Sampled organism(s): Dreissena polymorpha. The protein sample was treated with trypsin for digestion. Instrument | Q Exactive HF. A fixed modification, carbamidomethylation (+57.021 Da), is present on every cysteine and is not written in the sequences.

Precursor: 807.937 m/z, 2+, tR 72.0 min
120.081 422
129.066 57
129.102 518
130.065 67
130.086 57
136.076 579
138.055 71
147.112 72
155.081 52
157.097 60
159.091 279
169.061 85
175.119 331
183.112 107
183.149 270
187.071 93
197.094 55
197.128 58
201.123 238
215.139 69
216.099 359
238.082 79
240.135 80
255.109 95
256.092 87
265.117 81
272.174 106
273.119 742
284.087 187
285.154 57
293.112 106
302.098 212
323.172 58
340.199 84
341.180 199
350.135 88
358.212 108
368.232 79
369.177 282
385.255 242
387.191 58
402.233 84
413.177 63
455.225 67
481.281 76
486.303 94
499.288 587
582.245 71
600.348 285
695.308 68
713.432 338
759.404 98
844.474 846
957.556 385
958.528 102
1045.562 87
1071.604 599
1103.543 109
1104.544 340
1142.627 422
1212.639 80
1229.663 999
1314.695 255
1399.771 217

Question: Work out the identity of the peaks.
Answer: 175.12 is y1 +R, 385.26 is y3 +PL, 486.30 is y4 +T, 600.35 is y5 +N, 713.43 is y6 +I, 844.47 is y7 +M, 957.56 is y8 +I, 1071.60 is y9 +N, 1142.63 is y10 +A, 1229.66 is y11 +S, 1399.77 is y13 +GL, 216.10 is b2 +TN, 273.12 is b3 +G, 368.23 is y3-17, 1212.64 is y11-17, 255.11 is b3-18, 256.09 is b3-17, 369.18 is b4-17, 455.23 is b5-18, 183.11 is internal LS-18, 201.12 is internal LS, 285.15 is internal NGL

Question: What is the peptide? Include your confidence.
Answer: TNGLSANIMINTPLR
Estimated confidence: firm

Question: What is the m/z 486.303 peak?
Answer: m/z 486.303 is identified as y4, representing the last 4 residues (TPLR), charge 1+.